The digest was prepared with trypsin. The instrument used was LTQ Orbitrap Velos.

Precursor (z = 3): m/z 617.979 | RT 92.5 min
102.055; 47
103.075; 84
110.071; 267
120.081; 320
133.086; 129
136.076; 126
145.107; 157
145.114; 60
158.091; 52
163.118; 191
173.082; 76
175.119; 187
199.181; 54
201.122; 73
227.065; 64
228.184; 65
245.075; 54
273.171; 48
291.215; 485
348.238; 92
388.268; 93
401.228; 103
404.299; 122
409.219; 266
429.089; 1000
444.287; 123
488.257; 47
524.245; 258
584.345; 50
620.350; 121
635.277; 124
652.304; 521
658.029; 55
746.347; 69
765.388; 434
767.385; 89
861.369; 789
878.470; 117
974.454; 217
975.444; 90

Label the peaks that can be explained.
175.119: y1
409.219: y3
524.245: y4
652.304: y5
765.388: y6
878.470: y7
273.171: b1
401.228: b2
488.257: b3
746.347: b5
861.369: b6
974.454: b7
158.091: y1-NH3
635.277: y5-NH3
227.065: internal-ED-H2O
245.075: internal-ED
102.055: immonium E
120.081: immonium F

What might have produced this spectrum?
1. [iTRAQ4plex]-QQSEEDLLLQDFSR | high, 99%

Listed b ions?
b1, b2, b3, b5, b6 and b7.

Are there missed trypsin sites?
No missed sites.